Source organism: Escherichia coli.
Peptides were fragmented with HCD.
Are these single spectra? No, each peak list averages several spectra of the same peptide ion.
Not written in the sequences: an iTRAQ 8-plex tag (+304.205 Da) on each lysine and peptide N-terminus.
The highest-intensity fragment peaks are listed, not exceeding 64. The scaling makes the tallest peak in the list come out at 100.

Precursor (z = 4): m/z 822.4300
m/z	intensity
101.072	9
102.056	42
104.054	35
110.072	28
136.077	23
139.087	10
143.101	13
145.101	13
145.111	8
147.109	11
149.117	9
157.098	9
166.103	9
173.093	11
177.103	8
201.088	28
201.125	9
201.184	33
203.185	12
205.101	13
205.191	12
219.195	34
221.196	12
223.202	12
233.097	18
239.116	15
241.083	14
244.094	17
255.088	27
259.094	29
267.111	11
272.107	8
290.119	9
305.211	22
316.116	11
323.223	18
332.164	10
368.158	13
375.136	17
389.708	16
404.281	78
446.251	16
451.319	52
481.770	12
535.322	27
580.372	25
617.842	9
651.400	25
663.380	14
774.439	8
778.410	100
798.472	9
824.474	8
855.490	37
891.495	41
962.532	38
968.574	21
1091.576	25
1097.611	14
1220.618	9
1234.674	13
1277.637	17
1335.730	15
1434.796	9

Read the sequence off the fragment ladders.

The precursor at m/z 822.4300, charge 4+, has a neutral mass of 3285.691 Da.

Start at 19.018 (water plus a proton) and follow the y series from the C-terminus:
y1 451.319: +432.301 = K(+304.21)
y3 651.400: +200.081 = a mass that would fit A + E, or C + P
y4 798.472: +147.072 = F
y5 855.490: +57.018 = G
y6 968.574: +113.084 = L/I
y7 1097.611: +129.037 = E
y8 1234.674: +137.063 = H
y9 1335.730: +101.056 = T
y10 1434.796: +99.066 = V
Subtract the last y ion from the whole peptide (MH+): 1851.90 = a gap, left open

We read the b series from the N-terminus, starting from a proton (1.007):
b1 404.281: +403.274 = V with the terminal +304.21
b2 535.322: +131.041 = M
b3 663.380: +128.058 = Q
b4 778.410: +115.030 = D
b5 891.495: +113.085 = L/I
b6 962.532: +71.037 = A
b7 1091.576: +129.044 = E
b8 1220.618: +129.042 = E
b9 1277.637: +57.019 = G

Across the two ladders, b 1277.637 to the complement of y 1434.796: 575.27 = a gap, left open

These steps get as far as VMQDLAEEG{575.27}VTHELGF{200.081}K, leaving the gaps open. Any L could be I.

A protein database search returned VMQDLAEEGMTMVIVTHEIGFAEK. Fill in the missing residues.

Gap 575.27 -> MTMVI (575.281)
Gap 200.081 -> AE (200.080)
The peptide's calculated mass is 3285.691 Da.

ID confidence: confident, 99%
Assigned peaks:
mz,ion
101.072,immonium Q
102.056,immonium E
104.054,immonium M
110.072,immonium H
173.093,int AE-CO
177.103,int GF-CO
201.088,int AE
201.125,int VT
205.101,int GF
233.097,int MT
239.116,int TH
241.083,int EE-H2O
244.094,int QD
259.094,int EE
267.111,int HE
272.107,int GMT-H2O
290.119,int GMT
305.211,tag ion
316.116,int EEG
332.164,int TMV
368.158,int THE
375.136,int MQD
404.281,b1
451.319,y1
535.322,b2
617.842,y8^2
651.400,y3
663.380,b3
774.439,y11^2
778.410,b4
798.472,y4
855.490,y5
891.495,b5
962.532,b6
968.574,y6
1091.576,b7
1097.611,y7
1220.618,b8
1234.674,y8
1277.637,b9
1335.730,y9
1434.796,y10